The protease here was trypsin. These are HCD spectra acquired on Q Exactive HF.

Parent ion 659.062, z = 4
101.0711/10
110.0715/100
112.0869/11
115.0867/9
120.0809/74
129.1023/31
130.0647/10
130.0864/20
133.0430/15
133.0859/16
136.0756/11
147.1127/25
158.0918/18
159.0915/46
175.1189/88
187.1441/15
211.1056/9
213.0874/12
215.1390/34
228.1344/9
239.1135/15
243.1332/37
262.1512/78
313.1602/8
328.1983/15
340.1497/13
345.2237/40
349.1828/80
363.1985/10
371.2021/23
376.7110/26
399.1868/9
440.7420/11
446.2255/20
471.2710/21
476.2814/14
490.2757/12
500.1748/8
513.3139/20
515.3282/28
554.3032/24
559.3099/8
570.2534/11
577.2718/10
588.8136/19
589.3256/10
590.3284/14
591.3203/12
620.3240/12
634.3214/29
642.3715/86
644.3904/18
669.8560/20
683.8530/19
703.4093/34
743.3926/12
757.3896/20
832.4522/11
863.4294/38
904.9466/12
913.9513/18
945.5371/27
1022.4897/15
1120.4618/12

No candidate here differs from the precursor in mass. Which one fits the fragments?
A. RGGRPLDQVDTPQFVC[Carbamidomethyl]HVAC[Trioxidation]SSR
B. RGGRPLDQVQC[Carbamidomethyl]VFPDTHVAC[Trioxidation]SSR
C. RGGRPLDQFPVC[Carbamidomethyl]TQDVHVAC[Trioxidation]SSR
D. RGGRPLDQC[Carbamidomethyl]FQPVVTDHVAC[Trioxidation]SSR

B, sequence RGGRPLDQVQC[Carbamidomethyl]VFPDTHVAC[Trioxidation]SSR.

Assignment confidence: fairly confident, 90%
Assignments: Imm-Q = 101.0711, Imm-H = 110.0715, Imm-R-NH3 = 112.0869, Imm-F = 120.0809, Imm-C(cam) = 133.0430, y1-NH3+ = 158.0918, y1+ = 175.1189, internal PD = 213.0874, internal QV = 228.1344, internal TH = 239.1135, y2+ = 262.1512, y3+ = 349.1828, b7++ = 376.7110, b8++ = 440.7420, b9++ = 490.2757, y4+ = 500.1748, b10++ = 554.3032, b11++ = 634.3214, b12++ = 683.8530, b13++ = 757.3896, b15++ = 863.4294, b16-H2O++ = 904.9466, b16++ = 913.9513, y10+ = 1120.4618